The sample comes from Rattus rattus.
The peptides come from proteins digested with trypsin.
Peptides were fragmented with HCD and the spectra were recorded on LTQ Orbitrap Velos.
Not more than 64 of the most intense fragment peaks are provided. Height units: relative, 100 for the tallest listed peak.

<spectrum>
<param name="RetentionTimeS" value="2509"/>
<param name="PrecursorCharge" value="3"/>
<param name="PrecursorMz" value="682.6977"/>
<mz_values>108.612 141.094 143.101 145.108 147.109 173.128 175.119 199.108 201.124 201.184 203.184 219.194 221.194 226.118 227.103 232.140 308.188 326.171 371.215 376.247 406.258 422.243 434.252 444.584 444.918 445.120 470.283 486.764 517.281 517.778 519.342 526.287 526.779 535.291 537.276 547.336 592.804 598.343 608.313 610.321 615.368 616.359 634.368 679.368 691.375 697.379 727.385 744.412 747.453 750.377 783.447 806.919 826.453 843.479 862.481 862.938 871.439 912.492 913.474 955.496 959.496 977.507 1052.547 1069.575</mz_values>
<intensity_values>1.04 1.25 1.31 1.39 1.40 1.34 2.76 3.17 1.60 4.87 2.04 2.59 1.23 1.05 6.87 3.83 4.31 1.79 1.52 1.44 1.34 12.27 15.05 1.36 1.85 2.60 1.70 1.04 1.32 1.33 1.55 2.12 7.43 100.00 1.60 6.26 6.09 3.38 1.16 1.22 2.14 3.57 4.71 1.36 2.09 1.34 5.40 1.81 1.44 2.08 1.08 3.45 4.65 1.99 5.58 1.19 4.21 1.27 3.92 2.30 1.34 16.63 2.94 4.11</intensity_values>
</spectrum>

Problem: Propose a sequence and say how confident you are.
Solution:
1. [+304.2054]-ELSLDDPEVEQVRGR [0.99]

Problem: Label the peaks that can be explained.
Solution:
535.291  y(9)(2+)
977.507  b(6)
434.252  b(1)
422.243  y(7)(2+)
526.779  y(9)-17(2+)
227.103  int(PE)
547.336  b(2)
592.804  y(10)(2+)
862.481  b(5)
727.385  y(6)-17
634.368  b(3)
826.453  y(7)-17
308.188  y(5)(2+)
1069.575  y(9)
232.140  y(2)
616.359  b(3)-18
806.919  y(14)(2+)
598.343  y(5)-17
199.108  int(PE-28)
1052.547  y(9)-17
175.119  y(1)
955.496  y(8)-17
615.368  y(5)
526.287  y(9)-18(2+)
750.377  y(13)(2+)
843.479  y(7)
744.412  y(6)
326.171  int(PEV)
470.283  y(4)-17
201.124  int(LS)
519.342  a(2)
371.215  y(3)-17
747.453  b(4)
959.496  b(6)-18
406.258  a(1)
173.128  int(LS-28)
486.764  y(8)(2+)

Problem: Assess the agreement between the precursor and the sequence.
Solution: The error is +0.8 ppm relative to the theoretical m/z of 682.6971.

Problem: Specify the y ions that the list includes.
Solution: y1, y2, y5, y6, y7, y8, y9, y10, y13 and y14.